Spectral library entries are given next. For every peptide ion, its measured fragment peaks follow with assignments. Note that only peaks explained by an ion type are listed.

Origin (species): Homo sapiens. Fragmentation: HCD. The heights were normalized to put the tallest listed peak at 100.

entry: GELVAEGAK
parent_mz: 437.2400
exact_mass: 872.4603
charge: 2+
peak_mz: [129.102,130.086,143.117,147.112,159.076,171.111,173.091,185.164,187.071,201.086,213.159,218.149,258.108,272.159,275.170,300.155,329.144,386.202,399.222,404.212,475.249,574.318,687.400]
RelativeIntensity: [24,8,2,13,51,3,2,23,59,2,5,4,4,5,31,26,2,10,4,15,100,95,74]
annotation: ["y1-H2O","y1-NH3","internal VA-CO","y1","a2","internal VA","internal AE-CO","internal LV-CO","b2","internal AE","internal LV","y2","internal AEG","a3","y3","b3","internal AEGA","y4-H2O","b4","y4","y5","y6","y7"]
Certainty: high, 90%

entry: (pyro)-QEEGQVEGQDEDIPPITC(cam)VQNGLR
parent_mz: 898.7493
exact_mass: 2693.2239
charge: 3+
peak_mz: [186.088,195.113,201.122,211.144,229.118,241.082,245.077,297.119,308.196,315.130,360.103,370.126,427.147,444.173,537.191,555.204,627.839,654.274,686.389,783.315,846.422,947.473,1157.603,1254.658,1482.786]
RelativeIntensity: [10,4,4,6,4,18,3,28,5,23,8,16,9,19,7,47,32,47,7,6,15,31,49,100,7]
annotation: ["internal GQ","internal PP","internal VE-CO","internal IP","internal VE","b2","internal DE","internal EGQ-H2O","internal IPP","internal EGQ","internal DED","b3","b4","internal EEGQ","b5-H2O","b5","y11++","b6","y6","b7","y7","y8","y10","y11","y13"]
Certainty: very high, 99%

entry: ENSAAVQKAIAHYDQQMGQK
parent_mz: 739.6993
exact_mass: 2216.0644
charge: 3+
peak_mz: [110.072,129.103,130.087,136.076,147.114,209.105,226.083,228.135,230.115,244.094,257.161,258.146,299.172,301.131,313.115,332.195,384.155,455.193,463.237,554.257,574.268,591.294,702.328,719.355,814.905,834.380,881.446,997.449,1117.479,1134.513,1205.530,1318.617]
RelativeIntensity: [61,64,12,9,26,13,76,14,13,21,19,20,8,10,61,48,100,71,44,12,9,8,60,50,23,51,20,71,8,50,55,17]
annotation: ["Imm-H","y1-H2O","y1-NH3","Imm-Y","y1","internal AH","b2-H2O","internal VQ","internal SAA","b2","y2-H2O","y2-NH3","internal AVQ","internal HY","b3-H2O","y3","b4-H2O","b5-H2O","y4","b6-H2O","y5-NH3","y5","y6-NH3","y6","y14-NH3++","y7","b9-H2O","y8","y9-NH3","y9","y10","y11"]
Certainty: very high, 99%